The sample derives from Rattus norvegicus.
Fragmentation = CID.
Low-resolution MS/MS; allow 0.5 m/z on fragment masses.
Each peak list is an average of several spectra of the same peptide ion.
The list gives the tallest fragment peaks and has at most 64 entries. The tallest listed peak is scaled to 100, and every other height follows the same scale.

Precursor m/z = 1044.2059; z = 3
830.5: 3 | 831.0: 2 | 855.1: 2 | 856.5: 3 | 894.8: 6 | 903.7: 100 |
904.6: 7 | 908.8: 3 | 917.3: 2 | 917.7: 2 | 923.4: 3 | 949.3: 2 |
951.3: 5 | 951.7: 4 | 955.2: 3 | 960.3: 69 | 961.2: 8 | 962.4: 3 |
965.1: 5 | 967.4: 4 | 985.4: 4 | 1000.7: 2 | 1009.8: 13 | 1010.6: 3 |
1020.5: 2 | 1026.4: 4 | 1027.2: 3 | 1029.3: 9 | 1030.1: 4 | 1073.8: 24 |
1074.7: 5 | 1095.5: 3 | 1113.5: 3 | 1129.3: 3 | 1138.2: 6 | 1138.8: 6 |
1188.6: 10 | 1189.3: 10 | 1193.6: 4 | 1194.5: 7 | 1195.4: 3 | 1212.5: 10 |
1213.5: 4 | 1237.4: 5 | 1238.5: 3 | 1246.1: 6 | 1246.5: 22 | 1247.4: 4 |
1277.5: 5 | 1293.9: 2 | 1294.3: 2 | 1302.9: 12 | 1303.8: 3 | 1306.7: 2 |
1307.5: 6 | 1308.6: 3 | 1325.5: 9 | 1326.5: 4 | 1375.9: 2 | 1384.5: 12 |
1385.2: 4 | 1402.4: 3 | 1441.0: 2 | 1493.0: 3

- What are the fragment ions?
  y15^2 at 903.7, y16^2 at 960.3, b8 at 985.4, y17^2 at 1009.8, y18-H2O^2 or b18-H2O^2 at 1029.3, y19^2 at 1073.8, b10 at 1113.5, y21^2 at 1188.6, b11 at 1212.5, b11 13C at 1213.5, y22^2 at 1246.5, y23^2 at 1302.9, b12 at 1325.5, b12 13C at 1326.5, y24^2 at 1384.5

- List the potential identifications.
  1. SYIYLDTEAGVLPC[+57.0215]NQIHTVQAHFILK	secure, 99%

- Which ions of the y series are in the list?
  y15, y16, y17, y19, y21, y22, y23 and y24.